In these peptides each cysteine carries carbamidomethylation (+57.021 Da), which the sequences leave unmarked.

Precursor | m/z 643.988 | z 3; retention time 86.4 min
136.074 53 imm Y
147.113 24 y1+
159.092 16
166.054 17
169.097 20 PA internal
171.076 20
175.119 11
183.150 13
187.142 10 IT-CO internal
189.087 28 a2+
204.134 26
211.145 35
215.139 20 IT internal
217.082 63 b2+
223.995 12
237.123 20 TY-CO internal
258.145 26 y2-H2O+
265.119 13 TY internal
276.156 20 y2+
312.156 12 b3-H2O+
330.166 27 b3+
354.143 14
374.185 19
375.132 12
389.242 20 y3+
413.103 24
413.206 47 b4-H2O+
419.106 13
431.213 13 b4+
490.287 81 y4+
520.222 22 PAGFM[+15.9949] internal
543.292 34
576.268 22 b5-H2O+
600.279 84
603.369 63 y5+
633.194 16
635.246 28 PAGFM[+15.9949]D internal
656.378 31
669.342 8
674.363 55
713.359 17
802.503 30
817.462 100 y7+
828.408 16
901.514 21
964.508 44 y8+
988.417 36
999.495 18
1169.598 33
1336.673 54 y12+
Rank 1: TDITYPAGFM[+15.9949]DVITIEK (confident, 99%)
Formula: C87H136N18O29S; Monoisotopic mass: 1928.9441 Da; Intensity explained: 57%; Residues whose order the peaks leave open: T1-D2, P6-F9, D11-V12

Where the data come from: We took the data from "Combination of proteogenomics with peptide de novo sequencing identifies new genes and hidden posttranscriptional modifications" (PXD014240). Sample species: Sordaria macrospora. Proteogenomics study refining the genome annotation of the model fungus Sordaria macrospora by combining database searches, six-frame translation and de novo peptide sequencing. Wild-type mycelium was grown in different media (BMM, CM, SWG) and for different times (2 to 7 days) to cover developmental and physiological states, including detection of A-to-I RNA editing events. The sample: strain: R19027 (wild type); genotype: wild type; genome: PRJNA391581; material: mycelium; time: 7 days; medium: BMM liquid medium; method: trypsin digestion, pH 8. Proteolytic enzyme: trypsin.